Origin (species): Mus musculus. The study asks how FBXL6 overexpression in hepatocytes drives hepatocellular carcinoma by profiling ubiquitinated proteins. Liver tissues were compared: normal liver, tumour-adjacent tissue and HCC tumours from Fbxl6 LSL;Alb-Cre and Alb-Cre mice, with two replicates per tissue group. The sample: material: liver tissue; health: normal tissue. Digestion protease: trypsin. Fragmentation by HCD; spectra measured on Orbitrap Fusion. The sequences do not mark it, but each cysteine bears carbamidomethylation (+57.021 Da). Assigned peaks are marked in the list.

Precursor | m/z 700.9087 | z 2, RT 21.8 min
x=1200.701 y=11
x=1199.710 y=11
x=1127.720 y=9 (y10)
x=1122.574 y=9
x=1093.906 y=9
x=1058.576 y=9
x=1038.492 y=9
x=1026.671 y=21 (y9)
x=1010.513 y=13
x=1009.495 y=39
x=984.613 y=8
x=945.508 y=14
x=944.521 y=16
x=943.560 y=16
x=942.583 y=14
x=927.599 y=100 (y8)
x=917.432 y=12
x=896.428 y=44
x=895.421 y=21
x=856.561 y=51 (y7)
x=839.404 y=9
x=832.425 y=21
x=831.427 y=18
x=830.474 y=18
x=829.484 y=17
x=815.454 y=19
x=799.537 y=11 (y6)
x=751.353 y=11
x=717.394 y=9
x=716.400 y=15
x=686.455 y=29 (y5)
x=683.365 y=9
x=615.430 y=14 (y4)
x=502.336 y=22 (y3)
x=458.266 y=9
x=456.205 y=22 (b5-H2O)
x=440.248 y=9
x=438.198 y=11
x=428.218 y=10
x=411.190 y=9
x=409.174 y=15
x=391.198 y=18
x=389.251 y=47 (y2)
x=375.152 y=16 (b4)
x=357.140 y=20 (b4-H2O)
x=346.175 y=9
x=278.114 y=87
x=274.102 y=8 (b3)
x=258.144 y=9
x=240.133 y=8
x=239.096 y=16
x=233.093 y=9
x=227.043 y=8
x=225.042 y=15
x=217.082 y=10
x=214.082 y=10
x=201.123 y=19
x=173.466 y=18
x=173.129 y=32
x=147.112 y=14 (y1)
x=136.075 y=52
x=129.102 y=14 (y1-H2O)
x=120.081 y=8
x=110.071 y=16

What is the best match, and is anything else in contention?
GTDTVAGIALIK[+114.0429]K
Reliability: 99%

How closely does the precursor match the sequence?
The deviation from the calculated m/z of 700.9090 is -0.5 ppm.

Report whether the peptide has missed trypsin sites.
No, none.

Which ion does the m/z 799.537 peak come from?
At m/z 799.537: y6, corresponding to the last 6 residues (IALIKK), charge 1+.